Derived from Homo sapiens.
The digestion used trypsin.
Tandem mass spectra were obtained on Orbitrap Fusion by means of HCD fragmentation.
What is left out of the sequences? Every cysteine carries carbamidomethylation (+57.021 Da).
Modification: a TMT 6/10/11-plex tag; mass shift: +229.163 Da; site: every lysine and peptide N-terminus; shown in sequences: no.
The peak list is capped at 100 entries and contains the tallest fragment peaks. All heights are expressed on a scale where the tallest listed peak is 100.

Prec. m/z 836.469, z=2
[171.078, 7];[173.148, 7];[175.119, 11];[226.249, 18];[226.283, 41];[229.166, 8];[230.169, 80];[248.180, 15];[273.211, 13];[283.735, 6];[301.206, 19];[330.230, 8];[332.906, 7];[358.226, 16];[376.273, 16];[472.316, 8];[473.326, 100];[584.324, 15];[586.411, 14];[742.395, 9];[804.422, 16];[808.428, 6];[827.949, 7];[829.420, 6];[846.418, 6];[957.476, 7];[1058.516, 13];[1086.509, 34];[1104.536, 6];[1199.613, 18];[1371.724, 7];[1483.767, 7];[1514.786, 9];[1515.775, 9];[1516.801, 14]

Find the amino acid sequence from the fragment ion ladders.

Precursor m/z 836.469, charge 2+, neutral mass 1670.923 Da.

y ladder (C-terminus first), start = water + proton (19.018):
y1 376.273: +357.255 = K(+229.16)
y2 473.326: +97.053 = P
y3 586.411: +113.085 = L/I
y(n) 1371.724: +785.313 = a stretch that the mass alone does not identify
Subtracting the last y ion from MH+: 300.21 = A with the terminal +229.16

b fragments, read from the N-terminus, starting with one proton (1.007):
b1 301.206: +300.199 = A with the terminal +229.16
b2 358.226: +57.020 = G
b4 584.324: +226.098 = a gap that may be E + P (this step gives no order)
b6 742.395: +158.071 = a gap that may be A + S, or G + T (this step gives no order)
b7 829.420: +87.025 = S
b8 957.476: +128.056 = Q
b9 1086.509: +129.033 = E
b10 1199.613: +113.104 = L/I
Last b -> MH+ - H2O (whole peptide): 454.31 = a gap that may be K(+229.16) + P (this step gives no order)

These singly charged ions give only part of the sequence: AG{226.098}{158.071}SQELPK. Read L as L or I.

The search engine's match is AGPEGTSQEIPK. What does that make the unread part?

PE accounts for the 226.098 gap (calc. 226.095).
GT accounts for the 158.071 gap (calc. 158.069).
The peptide's calculated mass is 1670.924 Da.

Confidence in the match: 0.99
Peak assignments: whole tag 230.169, a1 273.211, b1 301.206, a2 330.230, b2 358.226, y1 376.273, y2 473.326, b4 584.324, y3 586.411, b6 742.395, precursor-17^2+ 827.949, b7 829.420, b8 957.476, b9 1086.509, b10 1199.613, y11 1371.724